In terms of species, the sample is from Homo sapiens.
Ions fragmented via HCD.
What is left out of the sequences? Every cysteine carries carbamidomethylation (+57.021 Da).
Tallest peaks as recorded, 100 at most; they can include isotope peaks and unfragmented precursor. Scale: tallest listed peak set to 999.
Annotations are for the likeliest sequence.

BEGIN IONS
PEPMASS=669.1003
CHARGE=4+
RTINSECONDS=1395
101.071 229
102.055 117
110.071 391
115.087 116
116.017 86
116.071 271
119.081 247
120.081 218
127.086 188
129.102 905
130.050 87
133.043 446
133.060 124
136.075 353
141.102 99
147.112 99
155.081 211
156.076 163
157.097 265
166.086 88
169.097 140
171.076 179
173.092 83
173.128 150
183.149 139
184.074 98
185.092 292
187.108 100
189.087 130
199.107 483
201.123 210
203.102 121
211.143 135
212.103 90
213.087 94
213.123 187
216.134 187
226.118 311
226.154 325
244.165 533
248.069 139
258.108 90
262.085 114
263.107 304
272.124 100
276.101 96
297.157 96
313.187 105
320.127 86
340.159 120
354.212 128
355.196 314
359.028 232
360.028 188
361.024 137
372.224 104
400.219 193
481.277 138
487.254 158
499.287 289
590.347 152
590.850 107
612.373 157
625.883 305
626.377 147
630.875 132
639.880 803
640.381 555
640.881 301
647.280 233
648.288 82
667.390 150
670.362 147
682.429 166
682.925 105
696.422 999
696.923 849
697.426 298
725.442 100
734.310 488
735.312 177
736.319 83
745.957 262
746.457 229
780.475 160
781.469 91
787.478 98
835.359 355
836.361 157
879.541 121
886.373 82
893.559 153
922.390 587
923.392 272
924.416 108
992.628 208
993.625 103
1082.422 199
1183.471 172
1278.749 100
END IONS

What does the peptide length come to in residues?
The peptide is 25 residues long.

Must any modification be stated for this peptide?
Negative.

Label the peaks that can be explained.
147.11: y1, 244.17: y2, 372.22: y3, 487.25: y4, 647.28: y5, 734.31: y6, 835.36: y7, 922.39: y8, 1082.42: y9, 1183.47: y10, 185.09: b2, 272.12: b3, 400.22: b4, 499.29: b5, 612.37: b6, 590.35: b12²⁺, 1278.75: b13, 639.88: b13²⁺, 696.42: b14²⁺, 745.96: b15²⁺, 129.10: y1-H2O, 226.15: y2-H2O, 354.21: y3-H2O, 355.20: y3-NH3, 481.28: b5-H2O, 630.88: b13-H2O²⁺, 787.48: b16-H2O²⁺, 157.10: a2, 313.19: internal-PSK, 101.07: Q immonium, 133.04: C(cam) immonium, 590.85: b12²⁺ isotope, 640.38: b13²⁺ isotope, 640.88: b13²⁺ 2nd isotope, 648.29: y5 isotope, 696.92: b14²⁺ isotope, 697.43: b14²⁺ 2nd isotope, 735.31: y6 isotope, 736.32: y6 2nd isotope, 746.46: b15²⁺ isotope, 836.36: y7 isotope, 923.39: y8 isotope

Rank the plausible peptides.
SPSKVILPRGGSVLVTCSTSCDQPK [99%]

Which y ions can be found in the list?
y1, y2, y3, y4, y5, y6, y7, y8, y9 and y10.